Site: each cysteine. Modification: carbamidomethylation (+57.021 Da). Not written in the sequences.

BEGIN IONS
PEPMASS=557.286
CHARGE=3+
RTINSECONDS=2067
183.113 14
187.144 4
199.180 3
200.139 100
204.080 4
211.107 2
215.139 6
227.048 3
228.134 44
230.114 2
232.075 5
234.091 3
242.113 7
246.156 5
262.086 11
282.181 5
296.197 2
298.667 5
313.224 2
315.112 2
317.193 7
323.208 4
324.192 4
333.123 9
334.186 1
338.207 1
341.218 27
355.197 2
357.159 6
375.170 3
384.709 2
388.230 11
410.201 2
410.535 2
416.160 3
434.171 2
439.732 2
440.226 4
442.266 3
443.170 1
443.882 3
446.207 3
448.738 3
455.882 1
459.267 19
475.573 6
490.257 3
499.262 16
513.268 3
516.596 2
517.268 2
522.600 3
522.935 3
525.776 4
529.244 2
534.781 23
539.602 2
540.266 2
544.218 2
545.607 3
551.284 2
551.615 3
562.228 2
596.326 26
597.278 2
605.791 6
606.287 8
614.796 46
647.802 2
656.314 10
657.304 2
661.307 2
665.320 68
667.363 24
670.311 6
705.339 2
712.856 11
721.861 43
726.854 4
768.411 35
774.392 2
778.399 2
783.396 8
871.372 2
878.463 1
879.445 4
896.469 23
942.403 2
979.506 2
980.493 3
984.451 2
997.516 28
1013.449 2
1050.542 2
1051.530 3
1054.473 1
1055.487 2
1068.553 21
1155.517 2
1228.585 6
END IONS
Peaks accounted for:
* 246.156 = y2 +AR
* 317.193 = y3 +A
* 388.230 = y4 +A
* 459.267 = y5 +A
* 596.326 = y6 +H
* 298.667 = y6(2+)
* 667.363 = y7 +A
* 334.186 = y7(2+)
* 768.411 = y8 +T
* 384.709 = y8(2+)
* 896.469 = y9 +Q
* 448.738 = y9(2+)
* 997.516 = y10 +T
* 499.262 = y10(2+)
* 1068.553 = y11 +A
* 534.781 = y11(2+)
* 1228.585 = y12 +C
* 614.796 = y12(2+)
* 665.320 = y13(2+) +T
* 443.882 = y13(3+)
* 721.861 = y14(2+) +L
* 778.399 = y15(2+) +L
* 228.134 = b2 +NL
* 341.218 = b3 +L
* 442.266 = b4 +T
* 712.856 = b14(2+)
* 878.463 = y9-H2O
* 879.445 = y9-NH3
* 439.732 = y9-H2O(2+)
* 440.226 = y9-NH3(2+)
* 979.506 = y10-H2O
* 980.493 = y10-NH3
* 490.257 = y10-H2O(2+)
* 1050.542 = y11-H2O
* 1051.530 = y11-NH3
* 525.776 = y11-H2O(2+)
* 605.791 = y12-H2O(2+)
* 211.107 = b2-NH3
* 323.208 = b3-H2O
* 324.192 = b3-NH3
* 200.139 = a2
* 313.224 = a3
* 551.284 = prec-H2O(3+)
* 551.615 = prec-NH3(3+)
* 187.144 = LT-CO internal
* 204.080 = CA-CO internal
* 215.139 = LT internal
* 230.114 = TQ internal
* 232.075 = CA internal
* 234.091 = TC-CO internal
* 262.086 = TC internal
* 315.112 = TCA-H2O internal
* 333.123 = TCA internal
* 357.159 = LTC-H2O internal
* 375.170 = LTC internal
* 434.171 = TCAT internal
* 446.207 = LTCA internal
* 606.287 = y12-H2O(2+) isotope
Sequence: NLLTCATQTAHAAAAR (99%)
PTMs: only the fixed ones; Calculated monoisotopic mass: 1668.8366 Da; Backbone bonds with an ion: 14 of 15; Source protein: Succinate dehydrogenase [ubiquinone] flavoprotein subunit, mitochondrial (CTHT_0057970, G0SCP6); Measured neutral mass: 1668.836 Da; Stretches of unproven order: A15-R16

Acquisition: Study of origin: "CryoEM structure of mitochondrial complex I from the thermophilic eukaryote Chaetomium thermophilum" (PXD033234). The sample material stems from Thermochaetoides thermophila. Protein digestion was performed with trypsin. Note that the data were acquired on Orbitrap Fusion Lumos with HCD fragmentation.